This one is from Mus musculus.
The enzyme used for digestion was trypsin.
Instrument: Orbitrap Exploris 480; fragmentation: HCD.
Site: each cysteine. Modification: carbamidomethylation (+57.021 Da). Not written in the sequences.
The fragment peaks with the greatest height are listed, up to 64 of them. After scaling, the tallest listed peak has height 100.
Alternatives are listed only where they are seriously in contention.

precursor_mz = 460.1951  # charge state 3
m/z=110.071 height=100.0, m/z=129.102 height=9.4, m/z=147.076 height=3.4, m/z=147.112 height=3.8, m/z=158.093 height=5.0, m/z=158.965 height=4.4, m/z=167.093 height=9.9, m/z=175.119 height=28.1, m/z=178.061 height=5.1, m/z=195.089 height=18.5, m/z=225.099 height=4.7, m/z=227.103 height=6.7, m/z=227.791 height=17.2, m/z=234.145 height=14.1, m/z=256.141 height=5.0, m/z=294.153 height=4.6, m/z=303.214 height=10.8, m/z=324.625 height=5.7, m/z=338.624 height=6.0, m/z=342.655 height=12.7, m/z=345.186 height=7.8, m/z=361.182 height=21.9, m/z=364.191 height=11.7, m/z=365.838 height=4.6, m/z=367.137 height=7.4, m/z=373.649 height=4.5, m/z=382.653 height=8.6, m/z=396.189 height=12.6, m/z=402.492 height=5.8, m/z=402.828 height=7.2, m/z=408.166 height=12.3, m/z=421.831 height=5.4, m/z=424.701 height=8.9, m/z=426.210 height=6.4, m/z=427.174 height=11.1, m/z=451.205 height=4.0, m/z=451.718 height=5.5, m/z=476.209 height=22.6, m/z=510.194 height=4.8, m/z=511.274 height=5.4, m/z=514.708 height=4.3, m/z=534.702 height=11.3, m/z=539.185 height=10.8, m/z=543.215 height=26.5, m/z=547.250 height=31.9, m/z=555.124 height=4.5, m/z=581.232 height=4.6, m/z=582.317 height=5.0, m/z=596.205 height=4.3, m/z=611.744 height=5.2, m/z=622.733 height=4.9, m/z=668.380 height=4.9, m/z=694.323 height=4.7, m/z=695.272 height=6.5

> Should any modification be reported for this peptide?
Negative.

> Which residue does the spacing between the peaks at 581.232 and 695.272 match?
Spacing 114.040 -> asparagine (N), residue mass 114.043.

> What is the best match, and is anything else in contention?
VGHGDDNHADADR
Certainty: 0.99

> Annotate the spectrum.
175.119 [y1], 361.182 [y3], 476.209 [y4], 547.250 [y5], 342.655 [y6++], 514.708 [y9++], 543.215 [y10++], 611.744 [y11++], 408.166 [y11+++], 427.174 [y12+++], 294.153 [b3], 581.232 [b6], 695.272 [b7], 158.093 [y1-NH3], 534.702 [y10-NH3++], 129.102 [a2], 167.093 [int GH-CO], 195.089 [int GH], 367.137 [int DNH], 110.071 [immonium H]